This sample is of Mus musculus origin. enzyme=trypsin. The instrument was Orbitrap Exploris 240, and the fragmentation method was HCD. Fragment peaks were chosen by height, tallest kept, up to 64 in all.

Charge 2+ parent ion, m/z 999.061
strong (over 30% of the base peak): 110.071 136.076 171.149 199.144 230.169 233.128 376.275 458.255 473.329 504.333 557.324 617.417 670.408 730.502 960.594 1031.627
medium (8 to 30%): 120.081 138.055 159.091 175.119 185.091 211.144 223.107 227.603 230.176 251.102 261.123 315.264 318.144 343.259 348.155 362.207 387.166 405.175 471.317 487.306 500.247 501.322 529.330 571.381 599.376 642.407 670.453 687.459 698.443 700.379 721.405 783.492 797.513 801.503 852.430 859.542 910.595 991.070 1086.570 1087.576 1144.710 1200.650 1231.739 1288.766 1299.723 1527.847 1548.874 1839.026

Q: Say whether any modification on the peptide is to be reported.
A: Yes, the peptide is modified: a TMT 6/10/11-plex tag on K16.

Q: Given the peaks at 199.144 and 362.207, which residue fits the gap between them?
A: It works out to 163.063, which fits tyrosine (Y) (residue mass 163.063).

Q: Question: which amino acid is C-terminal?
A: Lysine, i.e. K.

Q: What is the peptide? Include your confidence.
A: VVYSPYGSLATEILQK[TMT6plex] [0.99]

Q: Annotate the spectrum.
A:
* 136.076 = immonium Y
* 171.149 = a2
* 185.091 = internal-SP
* 199.144 = b2
* 223.107 = internal-YS-28
* 230.169 = whole tag
* 233.128 = internal-PY-28
* 251.102 = internal-YS
* 261.123 = internal-PY
* 318.144 = internal-PYG
* 348.155 = internal-YSP
* 362.207 = b3
* 376.275 = y1
* 405.175 = internal-SPYG
* 487.306 = y2-17
* 504.333 = y2
* 617.417 = y3
* 730.502 = y4
* 859.542 = y5
* 960.594 = y6
* 1031.627 = y7
* 1144.710 = y8
* 1231.739 = y9
* 1288.766 = y10
* 1548.874 = y12

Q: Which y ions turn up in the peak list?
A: y1, y2, y3, y4, y5, y6, y7, y8, y9, y10 and y12.

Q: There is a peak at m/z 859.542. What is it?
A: That's y5 at m/z 859.542, in other words the last 5 residues (EILQK), charge 1+.

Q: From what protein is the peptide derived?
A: UDP-glucuronosyltransferase 1A1 (Ugt1a1, Q63886), residues 227 to 242 (not unique: other genes encoding it, 1).

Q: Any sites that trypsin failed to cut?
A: The peptide contains none.